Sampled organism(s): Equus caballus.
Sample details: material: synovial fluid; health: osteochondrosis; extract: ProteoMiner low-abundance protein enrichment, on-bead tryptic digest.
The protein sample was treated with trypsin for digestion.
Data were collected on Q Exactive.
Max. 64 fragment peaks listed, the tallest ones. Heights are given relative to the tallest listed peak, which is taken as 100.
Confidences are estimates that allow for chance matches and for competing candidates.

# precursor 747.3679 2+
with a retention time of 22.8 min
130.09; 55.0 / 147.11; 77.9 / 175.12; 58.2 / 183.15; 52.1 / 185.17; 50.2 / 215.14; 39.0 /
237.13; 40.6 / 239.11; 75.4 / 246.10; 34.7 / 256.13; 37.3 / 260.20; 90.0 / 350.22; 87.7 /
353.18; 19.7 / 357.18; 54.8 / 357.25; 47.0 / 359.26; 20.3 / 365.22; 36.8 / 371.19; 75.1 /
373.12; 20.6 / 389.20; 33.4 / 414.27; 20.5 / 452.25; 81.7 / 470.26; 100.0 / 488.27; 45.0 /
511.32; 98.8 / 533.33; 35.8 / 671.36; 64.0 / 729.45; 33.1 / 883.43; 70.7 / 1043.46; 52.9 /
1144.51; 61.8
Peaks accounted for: y1-NH3 130.09, y1 147.11, a2 185.17, int. VH 237.13, int. HT 239.11, y2 260.20, b3 350.22, y3 357.25, int. PGPI 365.22, int. C(cam)PD 373.12, y4 414.27, y5 511.32, y6 671.36, y8 883.43, y9 1043.46, y10 1144.51
Best hit: IVHTC(cam)PDC(cam)PGPIK
How sure: secure
Precursor error: +3.1 ppm
Matched intensity: 57%
Bonds covered: 9 of 12
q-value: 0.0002
Protein: Fetuin B (FETUB, F6RRV1)
Organism: Equus caballus